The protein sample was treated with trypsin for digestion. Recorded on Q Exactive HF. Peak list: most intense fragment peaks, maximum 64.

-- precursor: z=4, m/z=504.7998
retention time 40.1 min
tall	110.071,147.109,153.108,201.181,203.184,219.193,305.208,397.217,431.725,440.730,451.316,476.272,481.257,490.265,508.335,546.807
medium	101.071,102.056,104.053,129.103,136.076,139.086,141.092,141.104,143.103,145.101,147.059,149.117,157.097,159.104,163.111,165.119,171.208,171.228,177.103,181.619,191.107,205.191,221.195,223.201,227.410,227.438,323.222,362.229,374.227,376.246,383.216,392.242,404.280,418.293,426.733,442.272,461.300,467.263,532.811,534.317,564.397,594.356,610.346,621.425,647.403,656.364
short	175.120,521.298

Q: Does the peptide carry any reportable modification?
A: Yes. To be listed: an iTRAQ 8-plex tag on the N-terminus and an iTRAQ 8-plex tag on K13.

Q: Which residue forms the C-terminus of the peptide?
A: Lysine, symbol K.

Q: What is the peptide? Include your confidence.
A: (+304.21)-HVDHSVLLVGFGK(+304.21) (0.99)

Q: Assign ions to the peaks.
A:
y2	508.335
b5(2+)	440.730
b5-18(2+)	431.725
b6-18(2+)	481.257
y1	451.316
immonium H	110.071
b6(2+)	490.265
b4(2+)	397.217
b7(2+)	546.807
b3	656.364
b1	442.272